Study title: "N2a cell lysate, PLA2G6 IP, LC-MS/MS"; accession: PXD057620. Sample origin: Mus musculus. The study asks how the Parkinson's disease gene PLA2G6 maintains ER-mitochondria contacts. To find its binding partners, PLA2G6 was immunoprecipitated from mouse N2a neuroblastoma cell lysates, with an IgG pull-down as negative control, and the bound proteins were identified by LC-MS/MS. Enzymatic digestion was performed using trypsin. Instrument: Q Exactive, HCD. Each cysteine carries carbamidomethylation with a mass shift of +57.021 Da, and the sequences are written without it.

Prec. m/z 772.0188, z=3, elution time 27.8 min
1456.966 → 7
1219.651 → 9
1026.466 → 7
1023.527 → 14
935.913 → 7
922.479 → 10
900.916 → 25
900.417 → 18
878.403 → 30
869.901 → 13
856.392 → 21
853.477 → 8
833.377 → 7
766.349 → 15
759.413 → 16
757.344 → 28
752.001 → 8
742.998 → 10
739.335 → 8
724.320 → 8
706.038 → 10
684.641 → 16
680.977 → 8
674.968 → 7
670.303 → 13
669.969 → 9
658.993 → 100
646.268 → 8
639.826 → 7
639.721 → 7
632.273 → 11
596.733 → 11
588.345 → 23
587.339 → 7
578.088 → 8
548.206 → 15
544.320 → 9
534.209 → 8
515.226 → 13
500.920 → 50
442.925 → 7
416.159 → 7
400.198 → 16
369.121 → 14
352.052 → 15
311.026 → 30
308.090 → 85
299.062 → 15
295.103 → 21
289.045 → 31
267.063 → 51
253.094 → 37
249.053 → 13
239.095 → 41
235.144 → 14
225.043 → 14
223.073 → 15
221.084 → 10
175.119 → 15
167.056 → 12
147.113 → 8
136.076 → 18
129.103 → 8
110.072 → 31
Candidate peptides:
#1 VYHDPSTQEPVTYSQLQQR and a calcium ion in place of two protons (+37.947 Da), position not fixed by the fragments (fairly confident, 90%)
Source protein: Plectin (Plec, Q9QXS1)
Location: 3324-3342
Protein's organism: Mus musculus
Ion assignments: [(110.07, "Imm-H"), (900.92, "y15^2+i"), (136.08, "Imm-Y"), (900.42, "y15^2"), (684.64, "y17^3"), (400.20, "b3"), (759.41, "y6"), (548.21, "b9^2"), (175.12, "y1"), (766.35, "precursor-NH3^3"), (1023.53, "y8"), (235.14, "a2"), (515.23, "b4"), (596.73, "b10^2"), (922.48, "y7"), (544.32, "y4"), (1219.65, "y10"), (646.27, "b11^2"), (416.16, "int YHD"), (1026.47, "y17^2")]